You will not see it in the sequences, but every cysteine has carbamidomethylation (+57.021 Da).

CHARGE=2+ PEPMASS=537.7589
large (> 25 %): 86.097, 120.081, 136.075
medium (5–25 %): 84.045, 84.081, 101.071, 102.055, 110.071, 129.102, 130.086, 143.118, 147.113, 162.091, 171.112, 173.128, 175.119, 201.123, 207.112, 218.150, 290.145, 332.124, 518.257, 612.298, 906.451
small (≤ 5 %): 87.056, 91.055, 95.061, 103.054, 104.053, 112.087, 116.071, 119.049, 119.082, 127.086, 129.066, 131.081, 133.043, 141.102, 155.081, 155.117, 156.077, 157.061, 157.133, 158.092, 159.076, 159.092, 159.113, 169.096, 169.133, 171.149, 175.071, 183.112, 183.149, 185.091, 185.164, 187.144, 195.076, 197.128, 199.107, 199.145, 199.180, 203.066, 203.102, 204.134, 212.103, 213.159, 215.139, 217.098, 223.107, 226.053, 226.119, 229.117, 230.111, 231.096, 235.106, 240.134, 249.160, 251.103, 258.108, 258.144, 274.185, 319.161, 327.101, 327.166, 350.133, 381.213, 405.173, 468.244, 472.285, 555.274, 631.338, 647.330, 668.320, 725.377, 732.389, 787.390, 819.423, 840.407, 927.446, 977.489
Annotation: 120.08 is F immonium, 86.10 is L/I immonium, 136.08 is Y immonium, 84.08 is K-NH3 immonium, 129.10 is y1-H2O, 143.12 is LG-CO internal, 207.11 is a2, 171.11 is LG internal, 147.11 is y1, 130.09 is y1-NH3, 612.30 is y6, 332.12 is b3-H2O, 218.15 is y2, 201.12 is y2-NH3, 235.11 is b2, 350.13 is b3, 381.21 is y3, 725.38 is y7, 217.10 is b2-H2O, 840.41 is y8, 258.14 is LGS internal, 468.24 is y4, 229.12 is DL internal, 555.27 is y5, 223.11 is SY-CO internal, 927.45 is y9, 240.13 is LGS-H2O internal, 251.10 is SY internal, 157.06 is SS-H2O internal, 203.07 is SD internal, 175.07 is SS internal
Proposed peptides:
1. FSDLGSSYAK [0.99]
PTMs: none
Theoretical neutral mass: 1073.5029 Da
Precursor error: +0.3 ppm
Explained intensity: 60%
Species: Homo sapiens
Measured neutral mass: 1073.503 Da
Residues the ladder does not order: none

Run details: Sampled organism(s): Homo sapiens. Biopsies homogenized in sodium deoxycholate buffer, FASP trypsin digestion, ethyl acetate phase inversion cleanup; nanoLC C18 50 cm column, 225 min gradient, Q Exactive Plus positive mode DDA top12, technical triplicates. The sample: material: colon mucosa biopsy (sigmoid); clinical group: ulcerative colitis (non-inflamed tissue); method: nanoLC C18, Q Exactive Plus, positive DDA, label-free. Spectra were acquired by HCD fragmentation.